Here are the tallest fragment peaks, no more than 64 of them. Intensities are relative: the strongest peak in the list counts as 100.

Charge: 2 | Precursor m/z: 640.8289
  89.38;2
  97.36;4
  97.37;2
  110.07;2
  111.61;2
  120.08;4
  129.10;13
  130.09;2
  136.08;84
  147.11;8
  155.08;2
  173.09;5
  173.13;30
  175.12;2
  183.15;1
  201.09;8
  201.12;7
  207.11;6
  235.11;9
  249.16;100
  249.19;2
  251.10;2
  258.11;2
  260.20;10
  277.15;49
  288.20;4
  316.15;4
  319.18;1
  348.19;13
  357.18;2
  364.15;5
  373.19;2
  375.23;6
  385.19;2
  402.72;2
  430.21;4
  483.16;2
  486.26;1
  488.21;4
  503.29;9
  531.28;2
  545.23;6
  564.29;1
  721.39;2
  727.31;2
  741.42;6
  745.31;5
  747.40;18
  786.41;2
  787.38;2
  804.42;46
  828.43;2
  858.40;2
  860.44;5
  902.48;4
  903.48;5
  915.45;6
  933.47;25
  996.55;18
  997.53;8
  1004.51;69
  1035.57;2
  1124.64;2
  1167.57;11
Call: LYAEGPFQDLK (99%)
Elemental formula: C60H89N13O18
Precursor mass error: -1.3 ppm
Explained intensity: 79%
Bond coverage: 9 of 10
Protein: 1-deoxy-D-xylulose-5-phosphate synthase (dxs, A1AZ20)
Location: 202-212
Precursor neutral mass: 1279.643 Da
Order not shown by the fragments: P6-F7
Annotated peaks:
* 249.16 = a2
* 136.08 = Imm-Y
* 1004.51 = y9
* 277.15 = b2
* 804.42 = y7
* 933.47 = y8
* 747.40 = y6
* 348.19 = b3
* 129.10 = y1-H2O
* 1167.57 = y10
* 260.20 = y2
* 235.11 = internal YA
* 503.29 = y4
* 147.11 = y1
* 201.09 = internal AE
* 915.45 = y8-H2O
* 375.23 = y3
* 207.11 = internal YA-CO
* 364.15 = internal YAE
* 173.09 = internal AE-CO
* 120.08 = Imm-F
* 488.21 = internal PFQD
* 430.21 = internal GPFQ
* 258.11 = internal AEG
* 155.08 = internal GP
* 373.19 = internal PFQ
* 130.09 = y1-NH3
* 786.41 = y7-H2O
* 402.72 = y7++
* 357.18 = internal QDL
* 486.26 = y4-NH3

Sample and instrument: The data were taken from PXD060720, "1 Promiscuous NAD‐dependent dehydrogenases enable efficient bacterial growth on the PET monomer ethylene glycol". Sample from Paracoccus denitrificans SD1. Sample conditions: material: cells. Peptides were generated by digestion with trypsin. The measurements used Orbitrap Exploris 480 as the mass spectrometer and HCD for fragmentation.